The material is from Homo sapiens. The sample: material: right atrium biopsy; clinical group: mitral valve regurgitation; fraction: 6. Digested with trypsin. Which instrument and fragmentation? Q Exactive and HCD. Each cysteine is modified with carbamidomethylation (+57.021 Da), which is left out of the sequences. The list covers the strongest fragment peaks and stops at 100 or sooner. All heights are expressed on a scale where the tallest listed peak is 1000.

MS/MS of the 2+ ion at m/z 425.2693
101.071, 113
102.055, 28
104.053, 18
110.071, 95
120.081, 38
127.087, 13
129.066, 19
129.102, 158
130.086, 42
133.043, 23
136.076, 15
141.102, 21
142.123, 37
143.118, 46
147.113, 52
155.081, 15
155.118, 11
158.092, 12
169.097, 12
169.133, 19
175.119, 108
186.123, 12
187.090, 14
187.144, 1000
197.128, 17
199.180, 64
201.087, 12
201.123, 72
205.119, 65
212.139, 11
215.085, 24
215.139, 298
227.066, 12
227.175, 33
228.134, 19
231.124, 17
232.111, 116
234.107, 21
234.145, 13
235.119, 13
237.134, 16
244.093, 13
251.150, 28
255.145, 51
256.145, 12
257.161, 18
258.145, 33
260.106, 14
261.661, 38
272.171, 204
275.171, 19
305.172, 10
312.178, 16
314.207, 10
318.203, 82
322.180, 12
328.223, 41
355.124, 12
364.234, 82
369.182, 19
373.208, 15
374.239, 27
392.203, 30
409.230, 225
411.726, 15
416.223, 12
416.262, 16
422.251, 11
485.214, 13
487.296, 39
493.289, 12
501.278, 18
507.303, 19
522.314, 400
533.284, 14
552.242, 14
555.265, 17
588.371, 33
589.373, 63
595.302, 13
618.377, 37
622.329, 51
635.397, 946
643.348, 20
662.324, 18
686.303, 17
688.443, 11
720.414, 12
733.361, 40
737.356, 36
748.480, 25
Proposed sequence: TIILHPR
Estimated probability: 0.99
Modifications: none | Precursor error: +1.0 ppm | Source protein: Atrial natriuretic peptide-converting enzyme (CORIN, Q9Y5Q5) | Residues: 877-883 | Protein's organism: Homo sapiens | Precursor neutral mass: 848.524 Da | Stretches of unproven order: none
Interpreted peaks: a(2) = 187.144 | y(5) = 635.397 | y(4) = 522.314 | b(2) = 215.139 | y(3) = 409.230 | y(2) = 272.171 | y(1) = 175.119 | immonium H = 110.071 | ILH internal = 364.234 | y(5)(2+) = 318.203 | II-28 internal = 199.180 | y(2)-17 = 255.145 | b(3) = 328.223 | y(4)(2+) = 261.661 | y(5)-17 = 618.377 | II internal = 227.175 | y(3)-17 = 392.203 | LH internal = 251.150 | y(6) = 748.480 | b(2)-18 = 197.128 | prec-18(2+) = 416.262 | HP internal = 235.119 | y(1)-17 = 158.092